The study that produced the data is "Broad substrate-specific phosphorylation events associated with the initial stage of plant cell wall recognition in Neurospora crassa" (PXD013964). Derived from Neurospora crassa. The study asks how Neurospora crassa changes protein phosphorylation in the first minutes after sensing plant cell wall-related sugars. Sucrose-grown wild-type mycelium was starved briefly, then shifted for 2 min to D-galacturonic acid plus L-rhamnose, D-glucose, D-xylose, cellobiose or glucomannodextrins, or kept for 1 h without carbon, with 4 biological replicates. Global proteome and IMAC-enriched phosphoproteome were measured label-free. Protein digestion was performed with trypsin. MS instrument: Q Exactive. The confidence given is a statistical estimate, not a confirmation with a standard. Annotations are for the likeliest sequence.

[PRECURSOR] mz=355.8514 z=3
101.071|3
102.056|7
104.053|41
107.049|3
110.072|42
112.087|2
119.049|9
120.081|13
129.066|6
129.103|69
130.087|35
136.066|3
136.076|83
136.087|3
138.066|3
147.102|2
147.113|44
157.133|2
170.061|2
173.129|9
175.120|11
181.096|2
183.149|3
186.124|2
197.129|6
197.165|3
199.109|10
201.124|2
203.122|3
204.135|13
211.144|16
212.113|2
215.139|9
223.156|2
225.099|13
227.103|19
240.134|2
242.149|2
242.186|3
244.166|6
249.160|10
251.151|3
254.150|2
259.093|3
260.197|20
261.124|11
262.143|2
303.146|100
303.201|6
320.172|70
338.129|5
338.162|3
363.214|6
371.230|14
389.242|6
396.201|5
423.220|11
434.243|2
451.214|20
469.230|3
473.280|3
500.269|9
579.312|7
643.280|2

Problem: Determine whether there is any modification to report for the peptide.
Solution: No, none to report.

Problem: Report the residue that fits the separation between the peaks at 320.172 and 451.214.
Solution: With a residue mass of 131.040, methionine (M) matches the gap of 131.042.

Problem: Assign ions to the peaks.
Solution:
y1+ +K 147.113
y2+ +L 260.197
y3+ +E 389.242
b2+ +YR 320.172
b3+ +M 451.214
y1-H2O+ 129.103
y1-NH3+ 130.087
y2-H2O+ 242.186
y3-H2O+ 371.230
y4-H2O+ 500.269
b2-NH3+ 303.146
a3+ 423.220
int(PE-CO) 199.109
int(PE) 227.103
int(EE) 259.093
int(PEEL) 469.230
imm E 102.056
imm M 104.053
imm R-NH3 112.087
imm Y 136.076

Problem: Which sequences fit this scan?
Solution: YRMPEELK (95%)

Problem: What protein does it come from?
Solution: Phosphotransferase (emp-1, V5IP98), residues 115 to 122.